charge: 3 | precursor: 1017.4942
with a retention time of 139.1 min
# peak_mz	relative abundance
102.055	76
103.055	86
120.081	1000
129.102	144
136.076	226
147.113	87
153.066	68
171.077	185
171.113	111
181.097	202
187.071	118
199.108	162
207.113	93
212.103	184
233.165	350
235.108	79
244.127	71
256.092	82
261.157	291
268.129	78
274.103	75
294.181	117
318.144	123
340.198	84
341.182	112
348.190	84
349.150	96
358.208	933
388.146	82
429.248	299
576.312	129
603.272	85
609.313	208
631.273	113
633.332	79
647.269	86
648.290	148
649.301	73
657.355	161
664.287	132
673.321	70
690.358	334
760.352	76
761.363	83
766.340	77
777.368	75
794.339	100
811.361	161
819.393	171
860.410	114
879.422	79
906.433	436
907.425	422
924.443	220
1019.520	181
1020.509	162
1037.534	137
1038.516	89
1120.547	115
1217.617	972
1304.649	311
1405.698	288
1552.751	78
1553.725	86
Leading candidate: FLSDNAYLLGESTSFTSPTLSEGGFAPNK, almost certain, 99%
PTMs: none; Elemental formula: C137H204N32O47; Error: +1.7 ppm; Explained intensity: 84%; Cleavages seen: 20 of 28; Source protein: PsbP C-terminal domain-containing protein (D9Q98_003781, A0A9D4YXG9); Residues: 141-169
Annotation: {"Imm-E": 102.055, "Imm-F": 120.081, "y1-H2O": 129.102, "Imm-Y": 136.076, "y1": 147.113, "internal LG": 171.113, "internal PT-H2O": 181.097, "internal GE": 187.071, "internal PT": 199.108, "internal AY-CO": 207.113, "internal PN": 212.103, "a2": 233.165, "internal AY": 235.108, "y2-NH3": 244.127, "internal GES-H2O": 256.092, "b2": 261.157, "internal GES": 274.103, "y3-H2O": 340.198, "y3-NH3": 341.182, "b3": 348.190, "internal NAY": 349.150, "y3": 358.208, "internal SDNA": 388.146, "y4": 429.248, "y5": 576.312, "y12^2": 609.313, "b6-NH3": 631.273, "y6": 633.332, "b6": 648.290, "y7-NH3": 673.321, "y7": 690.358, "b7-NH3": 794.339, "b7": 811.361, "y8": 819.393, "y9": 906.433, "b8-NH3": 907.425, "b8": 924.443, "y10": 1019.520, "b9-NH3": 1020.509, "b9": 1037.534, "y11": 1120.547, "y12": 1217.617, "y13": 1304.649, "y14": 1405.698, "y15": 1552.751}

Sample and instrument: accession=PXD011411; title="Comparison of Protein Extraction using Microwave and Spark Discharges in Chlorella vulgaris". The sample analysed here came from Chlorella vulgaris. Sample details: material: whole cells; treatment: spark discharge; extract: pellet; time: directly processed. The protease used was trypsin. MS/MS on Q Exactive, fragmentation by HCD.